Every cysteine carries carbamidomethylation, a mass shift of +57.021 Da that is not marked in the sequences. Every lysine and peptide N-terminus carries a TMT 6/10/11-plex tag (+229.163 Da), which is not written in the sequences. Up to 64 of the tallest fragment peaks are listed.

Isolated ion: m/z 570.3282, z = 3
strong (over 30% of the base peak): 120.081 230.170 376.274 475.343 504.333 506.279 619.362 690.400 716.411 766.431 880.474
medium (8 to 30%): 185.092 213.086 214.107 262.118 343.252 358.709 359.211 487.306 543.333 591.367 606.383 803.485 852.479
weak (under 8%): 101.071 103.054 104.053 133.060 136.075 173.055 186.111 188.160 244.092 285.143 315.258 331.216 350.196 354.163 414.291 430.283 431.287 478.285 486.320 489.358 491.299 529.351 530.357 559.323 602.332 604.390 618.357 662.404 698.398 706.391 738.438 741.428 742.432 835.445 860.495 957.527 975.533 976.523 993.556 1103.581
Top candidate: EFLFNLPDQK
Confidence: 0.99
Also possible: n/a
Mods: only the fixed ones
Calculated monoisotopic mass: 1707.9602 Da
Explained intensity: 73%
Bond coverage: 8 of 9
Protein: ATPase family AAA domain containing 2B (ATAD2B, A0A1D5PXZ4)
Position in protein: 547-556
Species: Gallus gallus
Order not shown by the fragments: P7-D8
Labelled peaks: y1+ 376.274; y2+ 504.333; y4+ 716.411; y4++ 358.709; b1+ 359.211; b2+ 506.279; b3+ 619.362; b4+ 766.431; b5+ 880.474; b6+ 993.556; y2-H2O+ 486.320; y2-NH3+ 487.306; y3-NH3+ 602.332; y4-H2O+ 698.398; y4-NH3++ 350.196; b6-NH3+ 976.523; a1+ 331.216; a2+ 478.285; a3+ 591.367; a4+ 738.438; a5+ 852.479; internal-PD-CO 185.092; internal-PD 213.086; internal-DQ 244.092; internal-FN 262.118; immonium Q 101.071; immonium F 120.081; whole tag 230.170

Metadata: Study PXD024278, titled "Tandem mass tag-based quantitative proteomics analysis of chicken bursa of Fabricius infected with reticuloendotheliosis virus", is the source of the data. Origin (species): Gallus gallus. Experimental condition: strain: specific-pathogen-free chicken; material: bursa of Fabricius; fraction: 5. Peptides were produced with trypsin as the protease. Acquisition details: instrument Q Exactive Plus, fragmentation HCD.